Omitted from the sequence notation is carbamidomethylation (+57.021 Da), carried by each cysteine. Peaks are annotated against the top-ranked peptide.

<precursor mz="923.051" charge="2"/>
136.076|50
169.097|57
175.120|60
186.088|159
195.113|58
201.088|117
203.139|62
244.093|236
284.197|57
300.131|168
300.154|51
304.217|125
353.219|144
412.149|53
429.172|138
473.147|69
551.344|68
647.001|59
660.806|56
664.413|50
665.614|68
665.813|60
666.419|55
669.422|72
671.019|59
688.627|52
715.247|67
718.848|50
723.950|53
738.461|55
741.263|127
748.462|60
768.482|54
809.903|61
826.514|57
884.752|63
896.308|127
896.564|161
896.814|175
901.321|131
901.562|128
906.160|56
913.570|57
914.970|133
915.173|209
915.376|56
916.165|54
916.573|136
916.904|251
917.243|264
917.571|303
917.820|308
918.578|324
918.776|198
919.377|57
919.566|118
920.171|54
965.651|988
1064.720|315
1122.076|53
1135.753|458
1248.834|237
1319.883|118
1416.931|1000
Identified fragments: 175.12 (y(1) +R), 965.65 (y(8)), 1064.72 (y(9) +V), 1135.75 (y(10) +A), 1248.83 (y(11) +L), 1319.88 (y(12) +A), 1416.93 (y(13) +P), 186.09 (b(2) +AN), 300.13 (b(3) +N), 429.17 (b(4) +E), 412.15 (b(4)-NH3), 284.20 (int LAV), 353.22 (int PALA)
Likeliest peptide: ANNEPALAVPLLLQIIR (0.99)
PTMs: none; Calculated monoisotopic mass: 1844.0884 Da; Matched intensity: 42%; Backbone bonds with an ion: 9 of 16; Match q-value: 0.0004; Source protein: Slr1160 protein (slr1160, P74233); Residues: 144-160; Protein's organism: Synechocystis sp.; Measured neutral mass: 1844.087 Da

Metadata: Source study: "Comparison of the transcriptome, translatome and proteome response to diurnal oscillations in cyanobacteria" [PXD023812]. Source organism: Synechocystis sp. PCC 6803 substr. GT-I. Recorded for this sample: strain: PCC 6803 substrain GT-I; material: cells; medium: BG-11; setting: turbidostat photobioreactor, artificial day-night light regime, 7% CO2. Proteolytic enzyme: trypsin. Fragmentation was carried out by HCD, with Q Exactive HF as the instrument.